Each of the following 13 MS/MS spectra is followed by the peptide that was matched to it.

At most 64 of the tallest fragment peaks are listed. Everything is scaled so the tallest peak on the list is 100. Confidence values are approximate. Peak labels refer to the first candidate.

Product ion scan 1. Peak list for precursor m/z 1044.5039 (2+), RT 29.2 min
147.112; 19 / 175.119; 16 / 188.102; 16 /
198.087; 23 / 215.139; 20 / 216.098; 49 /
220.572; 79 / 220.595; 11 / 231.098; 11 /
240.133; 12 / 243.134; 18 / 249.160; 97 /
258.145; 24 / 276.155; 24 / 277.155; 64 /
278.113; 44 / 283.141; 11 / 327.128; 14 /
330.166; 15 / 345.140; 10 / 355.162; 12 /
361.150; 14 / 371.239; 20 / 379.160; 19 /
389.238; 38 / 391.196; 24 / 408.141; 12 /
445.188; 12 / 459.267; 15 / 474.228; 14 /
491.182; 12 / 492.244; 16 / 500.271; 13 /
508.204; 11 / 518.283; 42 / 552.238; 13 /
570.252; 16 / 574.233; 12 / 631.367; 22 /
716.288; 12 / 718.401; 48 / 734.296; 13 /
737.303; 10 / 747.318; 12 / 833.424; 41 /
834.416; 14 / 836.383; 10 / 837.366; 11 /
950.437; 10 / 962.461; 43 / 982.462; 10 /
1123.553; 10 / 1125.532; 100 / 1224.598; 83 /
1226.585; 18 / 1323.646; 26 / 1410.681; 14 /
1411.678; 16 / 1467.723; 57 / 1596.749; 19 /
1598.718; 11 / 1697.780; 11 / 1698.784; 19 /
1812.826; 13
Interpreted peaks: 147.112 y1+ +K, 276.155 y2+ +E, 389.238 y3+ +L, 518.283 y4+ +E, 631.367 y5+ +L, 718.401 y6+ +S, 833.424 y7+ +D, 962.461 y8+ +E, 1125.532 y9+ +Y, 1224.598 y10+ +V, 1323.646 y11+ +V, 1410.681 y12+ +S, 1467.723 y13+ +G, 1596.749 y14+ +E, 1697.780 y15+ +T, 277.155 b2+ +IY, 391.196 b3+ +N, 492.244 b4+ +T, 1812.826 b16+, 258.145 y2-H2O+, 500.271 y4-H2O+, 474.228 b4-H2O+, 747.318 b7-H2O+, 249.160 a2+, 188.102 int NT-CO, 198.087 int NT-H2O, 215.139 int LE-CO, 216.098 int NT, 231.098 int TE, 243.134 int LE, 278.113 int YN, 327.128 int NTE-H2O, 330.166 int SLE, 345.140 int NTE, 361.150 int YNT-H2O, 379.160 int YNT, 408.141 int YED, 508.204 int YNTE, 1411.678 y12+ M+1, 1698.784 y15+ M+1
Potential peptides: {"IYNTEGSVVYEDSLELEK": 0.99}
Modifications: none
Bond coverage: 16 of 17
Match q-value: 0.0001

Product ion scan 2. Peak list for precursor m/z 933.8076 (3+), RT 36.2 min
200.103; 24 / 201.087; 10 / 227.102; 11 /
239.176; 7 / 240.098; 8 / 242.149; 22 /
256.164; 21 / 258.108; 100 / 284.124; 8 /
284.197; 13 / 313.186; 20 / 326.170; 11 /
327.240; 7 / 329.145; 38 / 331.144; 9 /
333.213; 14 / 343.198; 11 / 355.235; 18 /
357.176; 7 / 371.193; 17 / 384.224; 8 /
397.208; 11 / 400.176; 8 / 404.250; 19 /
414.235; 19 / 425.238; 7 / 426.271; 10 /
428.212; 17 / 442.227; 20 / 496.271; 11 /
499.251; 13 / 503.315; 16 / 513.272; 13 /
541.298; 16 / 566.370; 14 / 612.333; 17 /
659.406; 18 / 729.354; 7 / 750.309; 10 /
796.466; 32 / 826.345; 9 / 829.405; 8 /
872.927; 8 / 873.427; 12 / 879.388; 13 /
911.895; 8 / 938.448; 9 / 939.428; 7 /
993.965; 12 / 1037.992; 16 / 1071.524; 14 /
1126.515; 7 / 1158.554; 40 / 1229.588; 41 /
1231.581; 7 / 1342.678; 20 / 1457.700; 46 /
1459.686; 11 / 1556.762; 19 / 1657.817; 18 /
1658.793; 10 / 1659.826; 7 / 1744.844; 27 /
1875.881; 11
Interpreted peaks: 333.213 y3+ +SVK, 404.250 y4+ +A, 503.315 y5+ +V, 659.406 y7+ +GV, 1071.524 y10+ +C[+57.0215]DH, 1158.554 y11+ +S, 1229.588 y12+ +A, 1457.700 y14+ +DL, 729.354 y14++, 1556.762 y15+ +V, 1657.817 y16+ +T, 829.405 y16++, 1744.844 y17+ +S, 872.927 y17++, 1875.881 y18+ +M, 938.448 y18++, 1037.992 y20++ +AQ, 258.108 b3+ +GEA, 371.193 b4+ +I, 442.227 b5+ +A, 541.298 b6+ +V, 612.333 b7+ +A, 993.965 y19-NH3++, 240.098 b3-H2O+, 343.198 a4+, 414.235 a5+, 200.103 int AQ, 201.087 int EA, 242.149 int AVA, 256.164 int AIA, 284.197 int IAV, 313.186 int IAQ, 331.144 int AQM, 355.235 int AIAV, 384.224 int AIAQ, 873.427 y17++ M+1
Potential peptides: {"GEAIAVAIAQMSTVDLASC[+57.0215]DHGVVASVK": 0.99}
Modifications: carbamidomethylation on C19
Bond coverage: 18 of 27
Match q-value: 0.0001

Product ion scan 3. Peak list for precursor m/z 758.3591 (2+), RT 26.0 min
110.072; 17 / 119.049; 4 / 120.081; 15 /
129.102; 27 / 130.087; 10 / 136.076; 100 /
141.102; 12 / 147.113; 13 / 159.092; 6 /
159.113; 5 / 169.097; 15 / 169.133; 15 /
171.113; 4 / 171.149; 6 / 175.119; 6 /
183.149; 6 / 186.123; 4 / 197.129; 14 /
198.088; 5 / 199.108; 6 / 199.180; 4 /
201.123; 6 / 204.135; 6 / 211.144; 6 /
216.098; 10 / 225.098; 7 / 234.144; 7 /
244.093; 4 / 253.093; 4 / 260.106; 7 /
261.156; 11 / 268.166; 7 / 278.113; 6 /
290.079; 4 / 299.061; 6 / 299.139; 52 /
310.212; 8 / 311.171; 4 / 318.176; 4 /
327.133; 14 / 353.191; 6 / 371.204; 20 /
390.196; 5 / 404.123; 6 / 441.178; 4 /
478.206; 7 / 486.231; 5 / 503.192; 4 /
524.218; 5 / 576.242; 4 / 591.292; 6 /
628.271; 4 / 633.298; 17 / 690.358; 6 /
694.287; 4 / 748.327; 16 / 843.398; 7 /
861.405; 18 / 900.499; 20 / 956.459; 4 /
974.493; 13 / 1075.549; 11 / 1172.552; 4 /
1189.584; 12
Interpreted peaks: 147.113 y1+ +K, 234.144 y2+ +S, 371.204 y3+ +H, 486.231 y4+ +D, 633.298 y5+ +F, 748.327 y6+ +D, 861.405 y7+ +L, 974.493 y8+ +L, 1075.549 y9+ +T, 1189.584 y10+ +N, 327.133 b2+ +YY, 441.178 b3+ +N, 129.102 y1-H2O+, 130.087 y1-NH3+, 353.191 y3-H2O+, 843.398 y7-H2O+, 1172.552 y10-NH3+, 524.218 b4-H2O+, 299.139 a2+, 198.088 int NT-H2O, 216.098 int NT, 225.098 int HS, 253.093 int DH, 278.113 int YN, 110.072 Imm-H, 120.081 Imm-F, 136.076 Imm-Y
Potential peptides: {"YYNTLLDFDHSK": 0.99}
Modifications: none
Bond coverage: 10 of 11
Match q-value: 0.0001

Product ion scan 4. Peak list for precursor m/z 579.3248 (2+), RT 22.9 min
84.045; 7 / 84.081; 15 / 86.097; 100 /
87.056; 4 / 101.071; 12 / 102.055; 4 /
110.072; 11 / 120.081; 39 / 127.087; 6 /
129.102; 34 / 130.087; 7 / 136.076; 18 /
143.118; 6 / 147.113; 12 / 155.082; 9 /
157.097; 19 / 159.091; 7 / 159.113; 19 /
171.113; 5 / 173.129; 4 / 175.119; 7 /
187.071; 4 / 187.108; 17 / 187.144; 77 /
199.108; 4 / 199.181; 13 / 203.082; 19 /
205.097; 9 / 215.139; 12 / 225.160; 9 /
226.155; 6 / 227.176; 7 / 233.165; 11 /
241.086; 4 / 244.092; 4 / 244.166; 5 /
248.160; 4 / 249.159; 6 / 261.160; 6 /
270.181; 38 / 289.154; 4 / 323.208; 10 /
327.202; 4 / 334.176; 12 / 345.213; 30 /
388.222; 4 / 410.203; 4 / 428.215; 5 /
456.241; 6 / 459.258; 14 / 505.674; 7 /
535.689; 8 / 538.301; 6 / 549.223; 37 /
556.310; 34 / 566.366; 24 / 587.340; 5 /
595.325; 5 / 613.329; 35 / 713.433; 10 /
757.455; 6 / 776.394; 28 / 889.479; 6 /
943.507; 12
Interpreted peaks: 147.113 y1+ +K, 248.160 y2+ +T, 345.213 y3+ +P, 587.340 y5+ +LE, 943.507 y9+, 215.139 b2+ +TL, 129.102 y1-H2O+, 130.087 y1-NH3+, 327.202 y3-H2O+, 456.241 y4-H2O+, 187.144 a2+, 244.166 a3+, 244.092 int GEG, 84.045 Imm-E-H2O, 84.081 Imm-K-NH3, 86.097 Imm-L/I, 102.055 Imm-E
Potential peptides: {"TLGEGILEPTK": 0.99}
Modifications: none
Bond coverage: 5 of 10
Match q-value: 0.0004

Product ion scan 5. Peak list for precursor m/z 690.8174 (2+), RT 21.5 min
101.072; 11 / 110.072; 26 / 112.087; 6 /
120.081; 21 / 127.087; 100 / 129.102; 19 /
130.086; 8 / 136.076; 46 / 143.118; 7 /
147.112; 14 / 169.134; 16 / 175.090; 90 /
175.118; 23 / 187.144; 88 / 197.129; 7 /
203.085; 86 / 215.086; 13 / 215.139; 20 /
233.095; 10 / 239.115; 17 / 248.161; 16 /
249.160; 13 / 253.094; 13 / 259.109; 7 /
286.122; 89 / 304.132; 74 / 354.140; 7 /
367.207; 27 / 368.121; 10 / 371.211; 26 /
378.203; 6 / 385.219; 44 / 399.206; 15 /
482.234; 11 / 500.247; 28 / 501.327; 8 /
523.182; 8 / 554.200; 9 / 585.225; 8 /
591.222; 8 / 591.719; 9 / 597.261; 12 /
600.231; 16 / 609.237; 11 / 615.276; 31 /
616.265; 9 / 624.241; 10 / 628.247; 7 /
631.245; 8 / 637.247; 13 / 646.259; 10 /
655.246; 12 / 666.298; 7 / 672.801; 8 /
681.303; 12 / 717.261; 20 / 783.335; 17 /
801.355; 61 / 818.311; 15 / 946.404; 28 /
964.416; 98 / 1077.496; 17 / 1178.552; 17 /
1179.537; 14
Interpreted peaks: 147.112 y1+ +K, 248.161 y2+ +T, 385.219 y3+ +H, 500.247 y4+ +D, 615.276 y5+ +D, 801.355 y6+ +W, 964.416 y7+ +Y, 1077.496 y8+ +I, 1178.552 y9+ +T, 203.085 b2+ +AM, 304.132 b3+ +T, 129.102 y1-H2O+, 130.086 y1-NH3+, 367.207 y3-H2O+, 482.234 y4-H2O+, 597.261 y5-H2O+, 783.335 y6-H2O+, 946.404 y7-H2O+, 286.122 b3-H2O+, 399.206 b4-H2O+, 175.090 a2+, 187.144 int TI-CO, 197.129 int TI-H2O, 215.086 int MT-H2O, 215.139 int TI, 233.095 int MT, 239.115 int HT, 253.094 int DH, 354.140 int DHT, 368.121 int DDH, 378.203 int TIY, 554.200 int WDDH, 110.072 Imm-H, 136.076 Imm-Y
Potential peptides: {"AMTIYWDDHTK": 0.99}
Modifications: none
Bond coverage: 9 of 10
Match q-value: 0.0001

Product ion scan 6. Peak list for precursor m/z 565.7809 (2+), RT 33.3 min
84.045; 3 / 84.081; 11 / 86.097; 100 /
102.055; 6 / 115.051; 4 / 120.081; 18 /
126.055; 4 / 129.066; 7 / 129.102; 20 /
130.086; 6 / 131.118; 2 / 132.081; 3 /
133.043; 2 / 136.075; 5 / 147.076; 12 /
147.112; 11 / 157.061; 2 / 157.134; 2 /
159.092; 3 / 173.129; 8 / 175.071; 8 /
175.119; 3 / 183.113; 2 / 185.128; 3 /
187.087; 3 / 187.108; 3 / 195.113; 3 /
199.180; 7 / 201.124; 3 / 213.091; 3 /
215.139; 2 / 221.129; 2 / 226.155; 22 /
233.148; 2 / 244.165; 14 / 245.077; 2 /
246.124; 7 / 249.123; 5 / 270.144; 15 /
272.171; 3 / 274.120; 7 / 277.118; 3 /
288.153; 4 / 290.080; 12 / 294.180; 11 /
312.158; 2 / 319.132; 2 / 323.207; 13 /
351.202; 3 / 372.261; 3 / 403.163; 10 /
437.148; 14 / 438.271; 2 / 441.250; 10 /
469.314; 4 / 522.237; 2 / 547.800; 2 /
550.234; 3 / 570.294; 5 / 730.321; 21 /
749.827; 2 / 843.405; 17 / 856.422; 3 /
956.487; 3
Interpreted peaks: 147.112 y1+ +K, 294.180 y2+ +F, 441.250 y3+ +F, 570.294 y4+ +E, 730.321 y5+ +C[+57.0215], 843.405 y6+ +I, 956.487 y7+ +I, 175.071 b2+ +SS, 288.153 b3+ +I, 129.102 y1-H2O+, 130.086 y1-NH3+, 157.061 b2-H2O+, 270.144 b3-H2O+, 147.076 a2+, 173.129 int SI-CO, 183.113 int SI-H2O, 201.124 int SI, 249.123 int EF-CO, 274.120 int IC[+57.0215], 277.118 int EF, 290.080 int C[+57.0215]E, 403.163 int IC[+57.0215]E, 437.148 int C[+57.0215]EF, 550.234 int IC[+57.0215]EF, 84.045 Imm-E-H2O, 84.081 Imm-K-NH3, 86.097 Imm-L/I, 102.055 Imm-E, 120.081 Imm-F, 133.043 Imm-C(cam)
Potential peptides: {"SSIIC[+57.0215]EFFK": 0.99}
Modifications: carbamidomethylation on C5
Bond coverage: 7 of 8
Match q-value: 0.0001

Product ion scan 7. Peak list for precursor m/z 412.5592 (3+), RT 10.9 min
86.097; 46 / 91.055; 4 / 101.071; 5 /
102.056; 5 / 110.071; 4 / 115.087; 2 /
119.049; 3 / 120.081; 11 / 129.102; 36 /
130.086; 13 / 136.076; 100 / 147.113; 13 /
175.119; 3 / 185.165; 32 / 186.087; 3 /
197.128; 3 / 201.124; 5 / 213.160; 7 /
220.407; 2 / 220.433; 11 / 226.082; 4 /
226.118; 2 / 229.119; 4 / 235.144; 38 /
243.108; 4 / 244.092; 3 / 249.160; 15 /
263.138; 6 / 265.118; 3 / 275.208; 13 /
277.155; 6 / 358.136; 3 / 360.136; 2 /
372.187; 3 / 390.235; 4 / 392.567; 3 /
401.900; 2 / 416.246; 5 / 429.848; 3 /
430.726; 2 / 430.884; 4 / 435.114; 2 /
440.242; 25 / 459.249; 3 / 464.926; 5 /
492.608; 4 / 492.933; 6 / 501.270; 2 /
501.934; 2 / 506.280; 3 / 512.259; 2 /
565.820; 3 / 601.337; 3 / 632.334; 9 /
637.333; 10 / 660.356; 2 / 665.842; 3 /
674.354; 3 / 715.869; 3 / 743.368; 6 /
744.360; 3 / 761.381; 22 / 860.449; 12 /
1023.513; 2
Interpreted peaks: 147.113 y1+ +K, 275.208 y2+ +K, 390.235 y3+ +D, 632.334 y5+ +NQ, 761.381 y6+ +E, 860.449 y7+ +V, 430.726 y7++, 1023.513 y8+ +Y, 512.259 y8++, 213.160 b2+ +VL, 129.102 y1-H2O+, 130.086 y1-NH3+, 501.270 y4-NH3+, 743.368 y6-H2O+, 372.187 y6-H2O++, 185.165 a2+, 201.124 int VE-CO, 226.082 int EN-H2O, 229.119 int VE, 235.144 int YV-CO, 243.108 int NQ, 244.092 int EN, 249.160 int LY-CO, 263.138 int YV, 277.155 int LY, 358.136 int NQD, 86.097 Imm-L/I, 101.071 Imm-Q, 102.056 Imm-E, 136.076 Imm-Y
Potential peptides: {"VLYVENQDKK": 0.99}
Modifications: none
Bond coverage: 7 of 9
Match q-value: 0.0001

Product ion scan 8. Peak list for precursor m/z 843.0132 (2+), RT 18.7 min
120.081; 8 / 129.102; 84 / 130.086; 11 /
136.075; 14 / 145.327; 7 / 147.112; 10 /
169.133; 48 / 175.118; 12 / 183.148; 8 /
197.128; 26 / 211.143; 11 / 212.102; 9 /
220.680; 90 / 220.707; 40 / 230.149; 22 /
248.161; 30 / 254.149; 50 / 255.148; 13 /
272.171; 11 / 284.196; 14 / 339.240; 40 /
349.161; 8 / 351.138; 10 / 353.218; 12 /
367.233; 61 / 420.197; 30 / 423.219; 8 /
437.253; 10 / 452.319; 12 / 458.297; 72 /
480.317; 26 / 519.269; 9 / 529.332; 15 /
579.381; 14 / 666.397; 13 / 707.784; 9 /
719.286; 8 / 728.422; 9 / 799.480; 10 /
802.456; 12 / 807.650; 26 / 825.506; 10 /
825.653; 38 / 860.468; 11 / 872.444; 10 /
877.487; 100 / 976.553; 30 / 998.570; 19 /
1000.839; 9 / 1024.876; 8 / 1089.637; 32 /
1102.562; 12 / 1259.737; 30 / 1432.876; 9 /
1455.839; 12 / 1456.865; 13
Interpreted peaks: 147.112 y1+ +K, 248.161 y2+ +T, 458.297 y4+ +PL, 529.332 y5+ +A, 666.397 y6+ +H, 877.487 y8+ +PN, 976.553 y9+ +V, 1089.637 y10+ +I, 1259.737 y12+ +GI, 230.149 b2+ +TK, 129.102 y1-H2O+, 130.086 y1-NH3+, 860.468 y8-NH3+, 254.149 int PVG, 284.196 int GII, 349.161 int PNH, 367.233 int PVGI, 420.197 int PNHA, 480.317 int PVGII, 579.381 int PVGIIV
Potential peptides: {"TKPVGIIVPNHAPLTK": 0.99}
Modifications: none
Bond coverage: 10 of 15
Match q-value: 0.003

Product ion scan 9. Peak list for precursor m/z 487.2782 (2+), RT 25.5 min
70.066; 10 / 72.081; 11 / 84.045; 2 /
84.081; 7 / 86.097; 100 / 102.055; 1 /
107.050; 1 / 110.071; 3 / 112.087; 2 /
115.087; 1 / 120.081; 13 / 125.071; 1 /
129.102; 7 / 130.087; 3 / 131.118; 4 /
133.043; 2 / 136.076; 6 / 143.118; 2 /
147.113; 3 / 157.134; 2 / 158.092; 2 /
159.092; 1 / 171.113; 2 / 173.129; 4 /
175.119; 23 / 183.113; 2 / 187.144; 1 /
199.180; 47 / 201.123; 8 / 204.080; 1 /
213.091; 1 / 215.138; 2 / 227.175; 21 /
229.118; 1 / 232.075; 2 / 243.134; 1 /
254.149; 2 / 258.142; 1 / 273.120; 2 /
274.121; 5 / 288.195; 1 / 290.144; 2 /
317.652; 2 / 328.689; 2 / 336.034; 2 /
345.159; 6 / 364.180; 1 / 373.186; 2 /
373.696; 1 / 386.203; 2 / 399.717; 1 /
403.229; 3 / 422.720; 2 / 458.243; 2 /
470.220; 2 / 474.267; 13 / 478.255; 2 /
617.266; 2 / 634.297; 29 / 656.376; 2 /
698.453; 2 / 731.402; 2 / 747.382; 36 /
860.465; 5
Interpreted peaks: 175.119 y1+ +R, 290.144 y2+ +D, 403.229 y3+ +L, 474.267 y4+ +A, 634.297 y5+ +C[+57.0215], 317.652 y5++, 747.382 y6+ +L, 860.465 y7+ +L, 227.175 b2+ +LL, 158.092 y1-NH3+, 273.120 y2-NH3+, 386.203 y3-NH3+, 617.266 y5-NH3+, 199.180 a2+, 201.123 int LD-CO, 204.080 int C[+57.0215]A-CO, 229.118 int LD, 232.075 int C[+57.0215]A, 274.121 int LC[+57.0215], 345.159 int LC[+57.0215]A, 458.243 int LLC[+57.0215]A, 86.097 Imm-L/I, 112.087 Imm-R-NH3, 133.043 Imm-C(cam)
Potential peptides: {"LLLC[+57.0215]ALDR": 0.99}
Modifications: carbamidomethylation on C4
Bond coverage: 7 of 7
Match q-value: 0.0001

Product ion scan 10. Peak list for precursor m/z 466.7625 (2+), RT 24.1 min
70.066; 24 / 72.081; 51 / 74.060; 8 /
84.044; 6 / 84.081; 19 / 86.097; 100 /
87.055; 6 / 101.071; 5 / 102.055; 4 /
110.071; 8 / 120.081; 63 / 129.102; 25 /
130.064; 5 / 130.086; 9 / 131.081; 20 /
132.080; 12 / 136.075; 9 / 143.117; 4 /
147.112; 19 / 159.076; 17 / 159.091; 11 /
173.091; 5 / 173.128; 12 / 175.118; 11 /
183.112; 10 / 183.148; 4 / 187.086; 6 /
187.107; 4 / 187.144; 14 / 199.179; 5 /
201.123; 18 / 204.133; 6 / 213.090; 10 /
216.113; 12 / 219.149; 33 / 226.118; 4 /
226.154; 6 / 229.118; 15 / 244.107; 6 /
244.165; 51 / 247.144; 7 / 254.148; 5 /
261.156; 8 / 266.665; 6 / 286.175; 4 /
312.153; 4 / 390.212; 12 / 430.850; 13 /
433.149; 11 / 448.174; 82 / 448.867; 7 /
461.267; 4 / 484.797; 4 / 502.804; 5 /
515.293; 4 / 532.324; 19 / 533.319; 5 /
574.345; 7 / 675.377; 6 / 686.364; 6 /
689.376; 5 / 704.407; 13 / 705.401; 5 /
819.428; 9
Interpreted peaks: 175.118 y1+ +R, 532.324 y4+ +PLF, 266.665 y4++, 704.407 y6+ +TA, 819.428 y7+ +D, 229.118 b2+ +LD, 515.293 y4-NH3+, 312.153 b3-H2O+, 201.123 a2+, 70.066 Imm-P, 74.060 Imm-T, 86.097 Imm-L/I, 120.081 Imm-F
Potential peptides: {"LDTAPLFR": 0.95}
Modifications: none
Bond coverage: 4 of 7
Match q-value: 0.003

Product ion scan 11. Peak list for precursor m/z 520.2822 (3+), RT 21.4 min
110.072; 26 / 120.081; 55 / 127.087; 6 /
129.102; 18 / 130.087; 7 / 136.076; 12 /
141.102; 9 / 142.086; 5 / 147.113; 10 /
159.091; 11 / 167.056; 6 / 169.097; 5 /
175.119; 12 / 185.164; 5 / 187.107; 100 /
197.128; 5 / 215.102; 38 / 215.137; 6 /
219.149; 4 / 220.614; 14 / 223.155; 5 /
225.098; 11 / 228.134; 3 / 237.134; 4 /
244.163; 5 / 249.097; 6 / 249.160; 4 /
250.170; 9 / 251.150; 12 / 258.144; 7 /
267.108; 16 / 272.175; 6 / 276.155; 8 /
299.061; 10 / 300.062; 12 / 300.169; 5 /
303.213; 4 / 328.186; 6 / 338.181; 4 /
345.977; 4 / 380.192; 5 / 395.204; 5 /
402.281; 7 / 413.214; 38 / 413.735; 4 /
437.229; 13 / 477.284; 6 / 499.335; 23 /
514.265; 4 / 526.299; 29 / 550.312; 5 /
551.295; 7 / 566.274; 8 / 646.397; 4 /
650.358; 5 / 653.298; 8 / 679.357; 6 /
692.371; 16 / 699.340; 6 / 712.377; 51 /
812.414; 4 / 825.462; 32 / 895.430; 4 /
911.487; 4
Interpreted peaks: 175.119 y1+ +R, 303.213 y2+ +K, 402.281 y3+ +V, 499.335 y4+ +P, 250.170 y4++, 646.397 y5+ +F, 526.299 y8++ +YIE, 653.298 b5-H2O+, 895.430 b7-H2O+, 215.137 a2+, 110.072 Imm-H, 120.081 Imm-F, 136.076 Imm-Y
Potential peptides: {"ELQHYIEFPVKR": 0.99}
Modifications: none
Bond coverage: 6 of 11
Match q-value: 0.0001

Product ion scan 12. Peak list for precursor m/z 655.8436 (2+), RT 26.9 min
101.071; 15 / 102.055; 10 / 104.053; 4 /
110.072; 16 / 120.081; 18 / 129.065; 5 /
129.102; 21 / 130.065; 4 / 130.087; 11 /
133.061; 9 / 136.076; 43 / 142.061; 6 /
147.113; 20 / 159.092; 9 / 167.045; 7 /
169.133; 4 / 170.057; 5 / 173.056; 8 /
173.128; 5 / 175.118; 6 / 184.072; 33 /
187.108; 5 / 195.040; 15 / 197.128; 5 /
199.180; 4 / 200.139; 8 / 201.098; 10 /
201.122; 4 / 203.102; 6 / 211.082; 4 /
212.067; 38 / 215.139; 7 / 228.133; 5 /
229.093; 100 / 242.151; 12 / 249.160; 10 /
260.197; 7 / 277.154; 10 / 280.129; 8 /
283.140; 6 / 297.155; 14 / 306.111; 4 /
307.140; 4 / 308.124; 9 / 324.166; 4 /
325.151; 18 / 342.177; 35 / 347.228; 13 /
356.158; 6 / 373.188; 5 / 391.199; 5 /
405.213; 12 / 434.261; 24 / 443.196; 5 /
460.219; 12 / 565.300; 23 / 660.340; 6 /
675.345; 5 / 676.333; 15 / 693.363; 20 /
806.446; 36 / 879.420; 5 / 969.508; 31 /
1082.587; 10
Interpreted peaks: 147.113 y1+ +K, 260.197 y2+ +L, 347.228 y3+ +S, 434.261 y4+ +S, 565.300 y5+ +M, 693.363 y6+ +Q, 806.446 y7+ +L, 969.508 y8+ +Y, 1082.587 y9+ +L, 229.093 b2+ +NN, 342.177 b3+ +L, 129.102 y1-H2O+, 130.087 y1-NH3+, 675.345 y6-H2O+, 676.333 y6-NH3+, 211.082 b2-H2O+, 212.067 b2-NH3+, 324.166 b3-H2O+, 325.151 b3-NH3+, 201.098 a2+, 173.128 int SL-CO, 200.139 int NL-CO, 201.122 int SL, 228.133 int NL, 242.151 int LQ, 249.160 int LY-CO, 277.154 int LY, 306.111 int MSS, 373.188 int LQM, 391.199 int NLY, 405.213 int YLQ, 460.219 int LQMS, 101.071 Imm-Q, 104.053 Imm-M, 136.076 Imm-Y
Potential peptides: {"NNLYLQMSSLK": 0.99}
Modifications: none
Bond coverage: 9 of 10
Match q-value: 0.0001

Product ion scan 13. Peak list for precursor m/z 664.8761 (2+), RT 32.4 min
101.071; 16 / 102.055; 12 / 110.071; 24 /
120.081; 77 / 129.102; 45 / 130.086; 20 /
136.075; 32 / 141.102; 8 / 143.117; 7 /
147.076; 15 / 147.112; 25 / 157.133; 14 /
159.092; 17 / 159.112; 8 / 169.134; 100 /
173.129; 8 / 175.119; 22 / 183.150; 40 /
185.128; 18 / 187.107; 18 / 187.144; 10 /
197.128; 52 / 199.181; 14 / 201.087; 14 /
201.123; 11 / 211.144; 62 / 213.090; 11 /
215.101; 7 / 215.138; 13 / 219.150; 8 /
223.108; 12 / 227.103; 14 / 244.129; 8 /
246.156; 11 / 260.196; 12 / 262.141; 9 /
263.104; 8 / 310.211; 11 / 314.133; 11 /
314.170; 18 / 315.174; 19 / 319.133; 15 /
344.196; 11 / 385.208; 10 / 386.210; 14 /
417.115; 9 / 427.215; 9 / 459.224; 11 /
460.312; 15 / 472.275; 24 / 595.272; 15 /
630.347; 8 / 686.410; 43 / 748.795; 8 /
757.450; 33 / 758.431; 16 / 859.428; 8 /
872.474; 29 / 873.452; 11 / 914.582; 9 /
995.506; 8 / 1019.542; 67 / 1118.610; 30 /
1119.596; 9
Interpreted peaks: 147.112 y1+ +K, 260.196 y2+ +I, 460.312 y4+ +SL, 686.410 y6+ +PE, 757.450 y7+ +A, 872.474 y8+ +D, 1019.542 y9+ +F, 1118.610 y10+ +V, 211.144 b2+ +LP, 310.211 b3+ +V, 129.102 y1-H2O+, 130.086 y1-NH3+, 183.150 a2+, 314.133 int PES, 344.196 int PVF, 427.215 int PESL, 459.224 int PVFD, 102.055 Imm-E, 120.081 Imm-F
Potential peptides: {"LPVFDAPESLIK": 0.99}
Modifications: none
Bond coverage: 8 of 11
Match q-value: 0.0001

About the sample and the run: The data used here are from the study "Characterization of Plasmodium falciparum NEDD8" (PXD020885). The sample material stems from Saccharomyces cerevisiae. Recorded for this sample: strain: BY4741; material: anti-HA immunoprecipitate of cell lysate; genotype: rub1 deletion expressing HA-tagged yeast Rub1; treatment: anti-HA immunoprecipitation; medium: YPD; extract: in-gel tryptic digest. Peptides were produced with trypsin as the protease. The instrument in this experiment was Q Exactive HF; ions were fragmented by HCD.